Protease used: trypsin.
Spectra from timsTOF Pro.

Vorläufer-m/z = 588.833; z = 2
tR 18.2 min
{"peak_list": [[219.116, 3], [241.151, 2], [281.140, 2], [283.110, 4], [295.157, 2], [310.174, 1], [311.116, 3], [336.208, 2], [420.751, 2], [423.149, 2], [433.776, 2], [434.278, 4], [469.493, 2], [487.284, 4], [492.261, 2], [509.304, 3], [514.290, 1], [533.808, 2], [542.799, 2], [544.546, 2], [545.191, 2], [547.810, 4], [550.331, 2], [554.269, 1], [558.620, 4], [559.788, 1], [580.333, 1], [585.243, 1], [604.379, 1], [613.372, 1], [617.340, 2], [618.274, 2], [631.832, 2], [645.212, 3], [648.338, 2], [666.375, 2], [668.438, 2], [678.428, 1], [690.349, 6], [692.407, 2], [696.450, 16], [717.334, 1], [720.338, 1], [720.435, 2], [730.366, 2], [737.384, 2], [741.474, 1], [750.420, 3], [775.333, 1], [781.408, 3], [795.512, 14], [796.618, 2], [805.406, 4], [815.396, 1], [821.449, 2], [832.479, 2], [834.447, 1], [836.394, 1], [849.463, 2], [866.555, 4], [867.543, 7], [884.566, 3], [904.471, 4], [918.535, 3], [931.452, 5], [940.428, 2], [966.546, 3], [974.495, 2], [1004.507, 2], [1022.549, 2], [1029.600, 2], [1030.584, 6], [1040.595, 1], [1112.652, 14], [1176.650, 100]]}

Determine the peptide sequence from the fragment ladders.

Precursor m/z 588.833, charge 2+, neutral mass 1175.651 Da.

Stepping through the y ions from the C-terminus, beginning from water plus a proton (19.018):
y? 696.450: +677.432 = a gap, not read here
y? 795.512: +99.062 = V
y? 866.555: +71.043 = A
y? 1029.600: +163.045 = Y
Difference between MH+ and the last y ion: 147.06 = M(+15.99)

b series (read from the N-terminus; start 1.007, a proton):
b? 618.274: +617.267 = a gap, not read here
b? 717.334: +99.060 = V
b? 931.452: +214.118 = possibly L/I + T (order not shown)
Delta mass, final b ion to full peptide (MH+ minus water): 227.20 = a gap, not read here

Given the precursor mass, the b ion at 618.274 and the y ion at 696.450 break bonds that are 137.06 apart: H

Together the steps give M[+15.9949]YAVHV{214.118}{227.20}, with each open stretch written as its mass.

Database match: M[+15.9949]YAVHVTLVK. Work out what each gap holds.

TL weighs 214.132, for the gap of 214.118.
VK weighs 227.163, for the gap of 227.20.
Whole peptide: calculated 1175.637 Da, measured 1175.651.

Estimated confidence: highly likely, 90%
Fragment assignments: 696.450 is y6, 795.512 is y7, 866.555 is y8, 433.776 is y8(2+), 1029.600 is y9, 618.274 is b5, 717.334 is b6, 931.452 is b8, 678.428 is y6-H2O, 554.269 is b5-CH4SO, 966.546 is b9-CH4SO, 283.110 is a2, 1176.650 is precursor